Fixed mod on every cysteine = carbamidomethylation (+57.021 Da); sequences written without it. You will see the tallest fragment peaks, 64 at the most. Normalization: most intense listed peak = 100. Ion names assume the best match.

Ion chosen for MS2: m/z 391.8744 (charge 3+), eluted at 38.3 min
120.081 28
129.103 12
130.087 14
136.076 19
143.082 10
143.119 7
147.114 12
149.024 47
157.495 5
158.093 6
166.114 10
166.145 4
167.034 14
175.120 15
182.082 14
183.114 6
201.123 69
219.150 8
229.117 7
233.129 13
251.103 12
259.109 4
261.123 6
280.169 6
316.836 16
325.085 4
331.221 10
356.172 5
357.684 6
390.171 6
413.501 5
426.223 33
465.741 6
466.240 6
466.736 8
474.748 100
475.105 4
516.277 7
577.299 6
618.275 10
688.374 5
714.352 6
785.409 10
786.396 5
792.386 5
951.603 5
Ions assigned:
- y1 +K, 147.11
- y5, 577.30
- y6 +H, 714.35
- y6^2+, 357.68
- y7 +A, 785.41
- y8^2+ +F, 466.74
- y9^2+ +V, 516.28
- b2 +AA, 143.08
- y1-H2O, 129.10
- y1-NH3, 130.09
- y2-NH3, 201.12
- internal-FAH, 356.17
- imm. F, 120.08
Top hit: AAVFAHVEMAK
Certainty: 99%
Other candidates: none in contention
Modified residues: none
Formula: C53H84N14O14S
Error: +0.1 ppm
Backbone bonds with an ion: 6 of 10
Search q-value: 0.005
Protein: DNA, SC102 (AO090102000564, Q2UA33)
Species: Aspergillus oryzae
Stretches of unproven order: V7-A10

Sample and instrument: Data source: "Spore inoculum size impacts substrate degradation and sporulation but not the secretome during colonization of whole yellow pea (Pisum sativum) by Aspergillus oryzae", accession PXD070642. The study covers Lathyrus oleraceus and Aspergillus oryzae RIB40. Conditions of this sample: material: aqueous extract of colonized pea; time: 7 days; medium: whole yellow pea (solid-state fermentation). The digesting enzyme was trypsin. The experiment used Orbitrap Exploris 480 as its mass spectrometer.